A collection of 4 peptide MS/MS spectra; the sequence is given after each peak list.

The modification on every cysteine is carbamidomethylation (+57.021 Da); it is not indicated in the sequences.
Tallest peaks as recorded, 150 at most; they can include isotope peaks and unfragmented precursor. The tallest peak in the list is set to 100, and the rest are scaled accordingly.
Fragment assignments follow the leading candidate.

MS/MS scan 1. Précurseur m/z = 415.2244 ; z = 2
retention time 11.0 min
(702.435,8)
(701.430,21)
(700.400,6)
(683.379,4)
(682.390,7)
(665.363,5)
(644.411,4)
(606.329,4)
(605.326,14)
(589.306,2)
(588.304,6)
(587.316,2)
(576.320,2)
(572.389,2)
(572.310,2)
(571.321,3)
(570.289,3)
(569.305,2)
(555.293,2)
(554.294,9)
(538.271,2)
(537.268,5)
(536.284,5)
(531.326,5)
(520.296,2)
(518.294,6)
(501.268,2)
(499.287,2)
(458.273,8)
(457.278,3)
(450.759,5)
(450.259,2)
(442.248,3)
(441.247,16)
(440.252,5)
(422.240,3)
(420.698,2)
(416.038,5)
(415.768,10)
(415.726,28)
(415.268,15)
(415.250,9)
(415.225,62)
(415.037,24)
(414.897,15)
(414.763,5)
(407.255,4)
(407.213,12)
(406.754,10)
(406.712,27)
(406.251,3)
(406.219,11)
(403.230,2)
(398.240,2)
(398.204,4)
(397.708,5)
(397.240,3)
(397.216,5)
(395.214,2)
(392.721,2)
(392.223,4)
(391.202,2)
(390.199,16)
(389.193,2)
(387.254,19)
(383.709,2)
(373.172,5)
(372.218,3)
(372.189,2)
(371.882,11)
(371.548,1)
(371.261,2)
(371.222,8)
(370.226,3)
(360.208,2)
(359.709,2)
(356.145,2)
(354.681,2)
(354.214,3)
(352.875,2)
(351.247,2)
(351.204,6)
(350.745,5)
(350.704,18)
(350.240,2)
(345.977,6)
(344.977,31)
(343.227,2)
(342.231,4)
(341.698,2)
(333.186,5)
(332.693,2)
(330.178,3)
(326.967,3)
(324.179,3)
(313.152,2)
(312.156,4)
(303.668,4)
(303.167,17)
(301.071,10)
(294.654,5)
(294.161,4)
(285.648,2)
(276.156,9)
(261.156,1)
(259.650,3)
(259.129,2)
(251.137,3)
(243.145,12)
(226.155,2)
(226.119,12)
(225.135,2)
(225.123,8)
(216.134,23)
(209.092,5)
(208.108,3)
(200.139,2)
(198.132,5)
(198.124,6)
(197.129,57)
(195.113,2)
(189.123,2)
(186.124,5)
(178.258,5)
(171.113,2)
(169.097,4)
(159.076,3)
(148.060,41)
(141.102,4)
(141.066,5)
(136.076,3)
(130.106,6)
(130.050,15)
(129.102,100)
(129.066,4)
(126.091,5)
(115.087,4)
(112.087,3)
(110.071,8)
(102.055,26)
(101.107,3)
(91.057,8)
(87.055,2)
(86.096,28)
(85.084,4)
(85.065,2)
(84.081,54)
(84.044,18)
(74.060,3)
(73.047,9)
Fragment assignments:
m/z 148.060: y1 +E
m/z 276.156: y2 +K
m/z 390.199: y3 +N
m/z 518.294: y4 +K
m/z 259.650: y4++
m/z 605.326: y5 +S
m/z 303.167: y5++
m/z 359.709: y6++ +L
m/z 225.123: b2 +[-17.0265]-QL
m/z 312.156: b3 +S
m/z 440.252: b4 +K
m/z 554.294: b5 +N
m/z 682.390: b6 +K
m/z 341.698: b6++
m/z 130.050: y1-H2O
m/z 259.129: y2-NH3
m/z 372.189: y3-H2O
m/z 373.172: y3-NH3
m/z 501.268: y4-NH3
m/z 251.137: y4-NH3++
m/z 587.316: y5-H2O
m/z 588.304: y5-NH3
m/z 294.161: y5-H2O++
m/z 294.654: y5-NH3++
m/z 700.400: y6-H2O
m/z 350.704: y6-H2O++
m/z 422.240: b4-H2O
m/z 536.284: b5-H2O
m/z 537.268: b5-NH3
m/z 665.363: b6-NH3
m/z 332.693: b6-H2O++
m/z 333.186: b6-NH3++
m/z 84.044: a1
m/z 197.129: a2
m/z 406.219: parent-H2O++
m/z 406.712: parent-NH3++
m/z 415.225: parent++
m/z 198.124: int(SK-H2O)
m/z 216.134: int(SK)
m/z 243.145: int(KN)
m/z 330.178: int(SKN)
m/z 458.273: int(SKNK)
m/z 84.081: imm. K-NH3
m/z 86.096: imm. L/I
m/z 87.055: imm. N
m/z 101.107: imm. K
m/z 102.055: imm. E
m/z 85.084: imm. K-NH3 isotope
m/z 198.132: a2 isotope
m/z 303.668: y5++ isotope
m/z 351.204: y6-H2O++ isotope
m/z 360.208: y6++ isotope
m/z 391.202: y3 isotope
m/z 407.213: parent-NH3++ isotope
m/z 415.726: parent++ isotope
m/z 538.271: b5-NH3 isotope
m/z 555.293: b5 isotope
m/z 589.306: y5-NH3 isotope
m/z 606.329: y5 isotope
Candidate: [-17.0265]-QLSKNKE
Confidence: 0.99
Could also be: none close
Formula: C35H60N10O13 | Precursor error: +0.1 ppm

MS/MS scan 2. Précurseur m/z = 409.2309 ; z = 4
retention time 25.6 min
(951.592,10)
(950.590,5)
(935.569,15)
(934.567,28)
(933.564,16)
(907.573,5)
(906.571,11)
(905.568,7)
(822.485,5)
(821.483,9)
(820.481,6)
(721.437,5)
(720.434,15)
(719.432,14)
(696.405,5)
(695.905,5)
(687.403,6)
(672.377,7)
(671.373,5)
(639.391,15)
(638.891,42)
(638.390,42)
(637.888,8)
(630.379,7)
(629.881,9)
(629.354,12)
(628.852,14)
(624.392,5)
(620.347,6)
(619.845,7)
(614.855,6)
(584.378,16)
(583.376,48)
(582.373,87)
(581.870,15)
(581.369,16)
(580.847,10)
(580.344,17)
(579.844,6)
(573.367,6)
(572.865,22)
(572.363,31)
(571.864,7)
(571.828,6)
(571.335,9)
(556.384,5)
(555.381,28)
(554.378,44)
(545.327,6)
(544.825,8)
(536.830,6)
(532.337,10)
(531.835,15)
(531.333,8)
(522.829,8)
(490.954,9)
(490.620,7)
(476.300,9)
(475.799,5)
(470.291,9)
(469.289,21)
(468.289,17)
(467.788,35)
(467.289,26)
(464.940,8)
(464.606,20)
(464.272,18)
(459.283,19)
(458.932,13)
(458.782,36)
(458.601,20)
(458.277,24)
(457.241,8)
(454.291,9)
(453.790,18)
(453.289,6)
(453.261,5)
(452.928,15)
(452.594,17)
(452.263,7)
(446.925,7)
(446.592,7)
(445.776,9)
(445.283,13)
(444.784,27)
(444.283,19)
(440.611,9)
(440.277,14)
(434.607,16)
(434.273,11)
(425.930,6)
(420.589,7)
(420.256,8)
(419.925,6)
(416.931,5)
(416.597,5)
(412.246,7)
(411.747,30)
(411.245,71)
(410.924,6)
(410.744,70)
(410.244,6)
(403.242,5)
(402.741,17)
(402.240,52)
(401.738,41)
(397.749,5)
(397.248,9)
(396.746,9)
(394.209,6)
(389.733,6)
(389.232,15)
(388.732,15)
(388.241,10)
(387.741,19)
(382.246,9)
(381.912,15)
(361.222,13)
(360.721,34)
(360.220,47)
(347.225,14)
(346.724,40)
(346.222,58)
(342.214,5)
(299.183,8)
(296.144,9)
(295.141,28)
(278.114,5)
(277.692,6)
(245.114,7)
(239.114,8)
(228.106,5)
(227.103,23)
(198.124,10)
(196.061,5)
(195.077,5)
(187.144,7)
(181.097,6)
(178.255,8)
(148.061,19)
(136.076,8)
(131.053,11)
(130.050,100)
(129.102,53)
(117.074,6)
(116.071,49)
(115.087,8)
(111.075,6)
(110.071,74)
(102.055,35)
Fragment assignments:
m/z 148.061: y1 +E
m/z 245.114: y2 +P
m/z 299.183: b3 +AAR
m/z 469.289: b5 +LG
m/z 582.373: b6 +I
m/z 719.432: b7 +H
m/z 360.220: b7++
m/z 820.481: b8 +T
m/z 933.564: b9 +I
m/z 467.289: b9++
m/z 531.333: b10++ +K
m/z 637.888: b12++ +VN
m/z 130.050: y1-H2O
m/z 227.103: y2-H2O
m/z 198.124: b4-NH3++
m/z 452.263: b5-NH3
m/z 401.738: b8-H2O++
m/z 458.277: b9-H2O++
m/z 571.864: b11-H2O++
m/z 115.087: a2
m/z 554.378: a6
m/z 905.568: a9
m/z 342.214: int(KVN)
m/z 457.241: int(KVND)
m/z 102.055: imm. E
m/z 110.071: imm. H
m/z 111.075: imm. H isotope
m/z 131.053: y1-H2O isotope
m/z 228.106: y2-H2O isotope
m/z 360.721: b7++ isotope
m/z 361.222: b7++ 2nd isotope
m/z 470.291: b5 isotope
m/z 555.381: a6 isotope
m/z 556.384: a6 2nd isotope
m/z 583.376: b6 isotope
m/z 584.378: b6 2nd isotope
Candidate: AARLGIHTIKVNDPE
Confidence: 0.99
Could also be: none close
Formula: C71H120N22O22 | Precursor error: -0.2 ppm | Protein's organism: Homo sapiens

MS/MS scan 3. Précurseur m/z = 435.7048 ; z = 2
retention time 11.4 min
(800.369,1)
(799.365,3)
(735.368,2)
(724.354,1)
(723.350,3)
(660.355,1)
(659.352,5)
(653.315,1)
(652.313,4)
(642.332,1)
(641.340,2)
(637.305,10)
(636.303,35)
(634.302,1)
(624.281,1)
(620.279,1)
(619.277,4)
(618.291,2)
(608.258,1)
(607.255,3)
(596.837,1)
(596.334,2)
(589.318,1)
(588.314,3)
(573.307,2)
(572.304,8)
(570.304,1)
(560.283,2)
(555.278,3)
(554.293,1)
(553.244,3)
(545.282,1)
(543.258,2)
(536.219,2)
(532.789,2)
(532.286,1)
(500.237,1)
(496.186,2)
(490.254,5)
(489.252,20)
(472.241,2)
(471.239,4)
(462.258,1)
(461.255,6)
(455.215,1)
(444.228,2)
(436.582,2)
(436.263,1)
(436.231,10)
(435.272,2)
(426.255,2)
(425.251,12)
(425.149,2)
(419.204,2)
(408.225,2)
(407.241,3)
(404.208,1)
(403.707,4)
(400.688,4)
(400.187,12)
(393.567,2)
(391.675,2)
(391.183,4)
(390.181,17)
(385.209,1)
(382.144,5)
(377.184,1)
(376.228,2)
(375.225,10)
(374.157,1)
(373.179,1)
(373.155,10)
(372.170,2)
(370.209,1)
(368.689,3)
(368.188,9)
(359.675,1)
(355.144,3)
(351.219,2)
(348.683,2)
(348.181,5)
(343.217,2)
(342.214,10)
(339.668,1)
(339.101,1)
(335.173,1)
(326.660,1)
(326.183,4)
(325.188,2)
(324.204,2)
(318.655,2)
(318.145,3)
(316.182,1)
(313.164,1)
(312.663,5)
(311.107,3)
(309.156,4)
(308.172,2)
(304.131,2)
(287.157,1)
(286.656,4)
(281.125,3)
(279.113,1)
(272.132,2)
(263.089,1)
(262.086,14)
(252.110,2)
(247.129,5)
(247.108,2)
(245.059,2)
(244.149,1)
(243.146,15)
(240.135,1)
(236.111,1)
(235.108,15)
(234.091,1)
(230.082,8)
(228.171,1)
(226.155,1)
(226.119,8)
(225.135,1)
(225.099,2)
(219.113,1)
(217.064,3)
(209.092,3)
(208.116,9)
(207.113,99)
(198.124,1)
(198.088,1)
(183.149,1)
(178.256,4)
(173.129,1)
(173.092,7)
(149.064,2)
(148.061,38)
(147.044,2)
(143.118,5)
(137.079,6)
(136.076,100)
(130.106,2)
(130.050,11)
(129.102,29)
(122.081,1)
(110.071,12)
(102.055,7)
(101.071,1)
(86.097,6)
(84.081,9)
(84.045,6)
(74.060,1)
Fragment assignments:
m/z 148.061: y1 +E
m/z 247.129: y2 +V
m/z 375.225: y3 +K
m/z 636.303: y5 +M[+15.9949]N
m/z 318.655: y5++
m/z 799.365: y6 +Y
m/z 400.187: y6++
m/z 235.108: b2 +AY
m/z 382.144: b3 +M[+15.9949]
m/z 496.186: b4 +N
m/z 624.281: b5 +K
m/z 723.350: b6 +V
m/z 130.050: y1-H2O
m/z 572.304: y5-CH4SO
m/z 618.291: y5-H2O
m/z 619.277: y5-NH3
m/z 286.656: y5-CH4SO++
m/z 735.368: y6-CH4SO
m/z 368.188: y6-CH4SO++
m/z 391.675: y6-NH3++
m/z 318.145: b3-CH4SO
m/z 560.283: b5-CH4SO
m/z 607.255: b5-NH3
m/z 304.131: b5-NH3++
m/z 659.352: b6-CH4SO
m/z 207.113: a2
m/z 403.707: parent-CH4SO++
m/z 228.171: int(KV)
m/z 234.091: int(M[+15.9949]N-CO)
m/z 243.146: int(NK)
m/z 262.086: int(M[+15.9949]N)
m/z 311.107: int(YM[+15.9949])
m/z 342.214: int(NKV)
m/z 390.181: int(M[+15.9949]NK)
m/z 425.149: int(YM[+15.9949]N)
m/z 489.252: int(M[+15.9949]NKV)
m/z 553.244: int(YM[+15.9949]NK)
m/z 84.045: imm. E-H2O
m/z 84.081: imm. K-NH3
m/z 102.055: imm. E
m/z 136.076: imm. Y
m/z 137.079: imm. Y isotope
m/z 149.064: y1 isotope
m/z 208.116: a2 isotope
m/z 236.111: b2 isotope
m/z 244.149: int(NK) isotope
m/z 263.089: int(M[+15.9949]N) isotope
m/z 287.157: y5-CH4SO++ isotope
m/z 343.217: int(NKV) isotope
m/z 368.689: y6-CH4SO++ isotope
m/z 376.228: y3 isotope
m/z 391.183: int(M[+15.9949]NK) isotope
m/z 400.688: y6++ isotope
m/z 404.208: parent-CH4SO++ isotope
m/z 490.254: int(M[+15.9949]NKV) isotope
m/z 573.307: y5-CH4SO isotope
m/z 608.258: b5-NH3 isotope
m/z 620.279: y5-NH3 isotope
m/z 637.305: y5 isotope
m/z 660.355: b6-CH4SO isotope
m/z 724.354: b6 isotope
m/z 800.369: y6 isotope
Candidate: AYM[+15.9949]NKVE
Confidence: 0.99
Could also be: none close
Formula: C37H59N9O13S | Precursor error: -0.3 ppm

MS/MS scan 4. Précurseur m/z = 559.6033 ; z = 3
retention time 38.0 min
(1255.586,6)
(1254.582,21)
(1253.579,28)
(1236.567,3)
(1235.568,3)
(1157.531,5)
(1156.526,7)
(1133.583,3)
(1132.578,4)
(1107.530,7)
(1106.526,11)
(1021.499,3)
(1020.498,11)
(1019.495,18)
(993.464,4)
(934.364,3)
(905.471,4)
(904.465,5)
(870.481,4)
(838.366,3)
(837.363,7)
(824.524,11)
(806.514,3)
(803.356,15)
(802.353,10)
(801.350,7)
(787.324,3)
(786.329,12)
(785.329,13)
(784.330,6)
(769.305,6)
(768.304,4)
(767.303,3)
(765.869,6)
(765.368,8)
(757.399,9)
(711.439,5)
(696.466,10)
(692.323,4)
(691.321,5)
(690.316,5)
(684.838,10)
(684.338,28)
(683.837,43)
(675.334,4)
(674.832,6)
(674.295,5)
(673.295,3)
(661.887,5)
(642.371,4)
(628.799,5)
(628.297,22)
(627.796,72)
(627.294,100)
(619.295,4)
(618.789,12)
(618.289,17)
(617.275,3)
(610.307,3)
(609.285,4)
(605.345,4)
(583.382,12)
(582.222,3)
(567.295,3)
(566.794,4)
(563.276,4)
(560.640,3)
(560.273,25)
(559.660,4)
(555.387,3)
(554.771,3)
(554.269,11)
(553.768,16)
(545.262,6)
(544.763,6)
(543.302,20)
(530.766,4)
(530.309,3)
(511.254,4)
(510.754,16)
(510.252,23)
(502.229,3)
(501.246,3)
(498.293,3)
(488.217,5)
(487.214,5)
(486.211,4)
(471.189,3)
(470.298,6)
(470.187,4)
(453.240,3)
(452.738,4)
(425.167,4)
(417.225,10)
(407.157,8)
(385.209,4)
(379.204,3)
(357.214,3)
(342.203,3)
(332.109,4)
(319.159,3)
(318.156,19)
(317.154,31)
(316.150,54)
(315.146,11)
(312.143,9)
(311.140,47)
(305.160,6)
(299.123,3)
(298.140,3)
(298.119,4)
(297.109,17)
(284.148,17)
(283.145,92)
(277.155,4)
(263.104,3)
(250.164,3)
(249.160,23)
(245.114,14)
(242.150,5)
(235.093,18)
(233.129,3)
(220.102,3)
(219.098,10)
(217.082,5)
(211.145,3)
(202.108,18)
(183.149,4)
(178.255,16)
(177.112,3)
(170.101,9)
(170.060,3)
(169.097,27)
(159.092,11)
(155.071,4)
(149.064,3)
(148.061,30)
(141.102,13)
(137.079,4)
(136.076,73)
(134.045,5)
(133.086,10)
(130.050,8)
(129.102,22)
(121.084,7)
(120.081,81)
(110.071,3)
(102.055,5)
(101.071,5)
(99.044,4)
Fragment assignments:
m/z 148.061: y1 +E
m/z 235.093: y2 +S
m/z 837.363: y7
m/z 993.464: y8 +R
m/z 1156.526: y9 +Y
m/z 1253.579: y10 +P
m/z 627.294: y10++
m/z 683.837: y11++ +I
m/z 311.140: b2 +FY
m/z 130.050: y1-H2O
m/z 217.082: y2-H2O
m/z 332.109: y3-H2O
m/z 1235.568: y10-H2O
m/z 618.289: y10-H2O++
m/z 674.832: y11-H2O++
m/z 283.145: a2
m/z 183.149: int(IP-CO)
m/z 211.145: int(IP)
m/z 249.160: int(YI-CO)
m/z 263.104: int(DF)
m/z 277.155: int(YI)
m/z 417.225: int(PYR)
m/z 530.309: int(IPYR)
m/z 642.371: int(PYRPK)
m/z 757.399: int(PYRPKD)
m/z 102.055: imm. E
m/z 120.081: imm. F
m/z 136.076: imm. Y
m/z 121.084: imm. F isotope
m/z 137.079: imm. Y isotope
m/z 149.064: y1 isotope
m/z 250.164: int(YI-CO) isotope
m/z 284.148: a2 isotope
m/z 312.143: b2 isotope
m/z 618.789: y10-H2O++ isotope
m/z 619.295: y10-H2O++ 2nd isotope
m/z 627.796: y10++ isotope
m/z 628.297: y10++ 2nd isotope
m/z 628.799: y10++ 3rd isotope
m/z 675.334: y11-H2O++ isotope
m/z 684.338: y11++ isotope
m/z 684.838: y11++ 2nd isotope
m/z 838.366: y7 isotope
m/z 1157.531: y9 isotope
m/z 1236.567: y10-H2O isotope
m/z 1254.582: y10 isotope
m/z 1255.586: y10 2nd isotope
Candidate: FYIPYRPKDFDSE
Confidence: 0.99
Could also be: none close
Formula: C80H109N17O23 | Precursor error: -0.1 ppm | Protein's organism: Homo sapiens

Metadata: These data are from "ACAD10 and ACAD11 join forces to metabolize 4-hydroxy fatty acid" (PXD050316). The origin of the sample is Homo sapiens. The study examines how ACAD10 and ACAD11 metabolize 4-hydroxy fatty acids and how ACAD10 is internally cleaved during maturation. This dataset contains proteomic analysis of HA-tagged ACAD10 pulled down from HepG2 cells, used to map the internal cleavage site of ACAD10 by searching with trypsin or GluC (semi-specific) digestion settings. Sample conditions: material: cell lysate affinity pull-down; extract: anti-HA pull-down. Proteolytic enzyme: Glu-C. Fragmentation: HCD; instrument: Orbitrap Fusion Lumos.